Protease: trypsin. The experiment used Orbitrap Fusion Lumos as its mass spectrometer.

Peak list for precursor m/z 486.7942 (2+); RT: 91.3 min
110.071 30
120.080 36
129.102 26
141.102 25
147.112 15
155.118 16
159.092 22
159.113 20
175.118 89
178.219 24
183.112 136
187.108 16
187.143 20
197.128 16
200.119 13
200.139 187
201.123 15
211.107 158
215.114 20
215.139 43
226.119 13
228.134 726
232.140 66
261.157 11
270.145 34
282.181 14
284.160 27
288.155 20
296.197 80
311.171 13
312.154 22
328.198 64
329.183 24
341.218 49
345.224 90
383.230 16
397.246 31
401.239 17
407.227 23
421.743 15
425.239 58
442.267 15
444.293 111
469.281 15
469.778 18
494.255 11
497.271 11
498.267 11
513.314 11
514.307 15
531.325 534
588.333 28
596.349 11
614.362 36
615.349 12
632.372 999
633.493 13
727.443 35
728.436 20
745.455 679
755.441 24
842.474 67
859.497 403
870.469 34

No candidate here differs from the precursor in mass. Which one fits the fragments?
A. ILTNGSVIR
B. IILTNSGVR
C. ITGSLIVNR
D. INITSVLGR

The answer is D. The b and y ion matches total 4 for A, 2 for B, 3 for C and 11 for D.

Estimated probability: 0.99
Ions assigned: 159.113 = SV-CO internal | 175.118 = y1 | 187.108 = SV internal | 187.143 = IT-CO internal | 197.128 = IT-H2O internal | 200.139 = a2 | 211.107 = b2-NH3 | 215.114 = y2-NH3 | 215.139 = IT internal | 228.134 = b2 | 232.140 = y2 | 270.145 = TSV-H2O internal | 288.155 = TSV internal | 311.171 = NIT-H2O internal | 328.198 = y3-NH3 | 329.183 = NIT internal | 341.218 = b3 | 345.224 = y3 | 401.239 = ITSV internal | 421.743 = y8-NH3++ | 425.239 = b4-NH3 | 442.267 = b4 | 444.293 = y4 | 513.314 = y5-H2O | 531.325 = y5 | 614.362 = y6-H2O | 615.349 = y6-NH3 | 632.372 = y6 | 727.443 = y7-H2O | 728.436 = y7-NH3 | 745.455 = y7 | 842.474 = y8-NH3 | 859.497 = y8